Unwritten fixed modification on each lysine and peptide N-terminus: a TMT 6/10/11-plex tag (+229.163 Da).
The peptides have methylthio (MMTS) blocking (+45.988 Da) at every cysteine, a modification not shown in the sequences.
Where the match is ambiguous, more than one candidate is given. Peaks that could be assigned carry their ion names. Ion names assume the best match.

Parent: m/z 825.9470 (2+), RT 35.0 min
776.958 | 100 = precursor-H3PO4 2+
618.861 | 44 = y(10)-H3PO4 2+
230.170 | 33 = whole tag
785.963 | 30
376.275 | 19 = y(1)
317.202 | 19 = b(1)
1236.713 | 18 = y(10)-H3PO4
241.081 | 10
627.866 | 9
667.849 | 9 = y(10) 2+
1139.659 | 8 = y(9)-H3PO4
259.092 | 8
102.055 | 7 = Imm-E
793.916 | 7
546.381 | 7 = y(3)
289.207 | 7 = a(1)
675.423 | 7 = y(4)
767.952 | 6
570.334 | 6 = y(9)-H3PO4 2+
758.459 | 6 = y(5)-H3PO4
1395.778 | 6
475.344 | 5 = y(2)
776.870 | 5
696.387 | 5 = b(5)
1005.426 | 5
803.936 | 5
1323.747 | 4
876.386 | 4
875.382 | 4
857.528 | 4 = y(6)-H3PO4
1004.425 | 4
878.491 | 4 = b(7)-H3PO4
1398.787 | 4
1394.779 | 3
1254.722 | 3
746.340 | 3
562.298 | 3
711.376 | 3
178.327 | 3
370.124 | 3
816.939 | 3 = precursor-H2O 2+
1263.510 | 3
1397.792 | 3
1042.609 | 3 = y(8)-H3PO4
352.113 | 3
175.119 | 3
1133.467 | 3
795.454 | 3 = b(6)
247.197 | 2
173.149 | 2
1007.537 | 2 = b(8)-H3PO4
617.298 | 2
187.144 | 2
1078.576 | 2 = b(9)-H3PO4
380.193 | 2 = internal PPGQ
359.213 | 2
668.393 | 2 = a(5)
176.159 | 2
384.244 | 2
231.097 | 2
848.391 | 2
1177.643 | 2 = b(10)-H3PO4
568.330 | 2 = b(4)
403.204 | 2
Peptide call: SPPGQVT[+79.9663]EAVK - almost certain
Matched intensity: 66%; Backbone bonds with an ion: 8 of 10; Protein match: Aldo-keto reductase family 1 member B1 (Akr1b1, P45376); Organism: Mus musculus; Observed mass: 1649.879 Da; Order not fixed by the main ion series: P2-G4

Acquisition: Organism of origin: Mus musculus. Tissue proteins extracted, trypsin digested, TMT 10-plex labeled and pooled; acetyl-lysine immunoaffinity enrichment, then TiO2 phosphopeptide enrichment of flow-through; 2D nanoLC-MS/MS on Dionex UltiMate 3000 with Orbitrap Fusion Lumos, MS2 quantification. Recorded for this sample: strain: C57BL/6J; material: quadriceps muscle; extract: TiO2 phosphopeptide enrichment (acetyl-lysine flow-through); sex: female; mixed groups: young, aged, aged + Corylin, pooled reference. Enzymatic digestion was performed using trypsin. Data were collected on Orbitrap Fusion Lumos.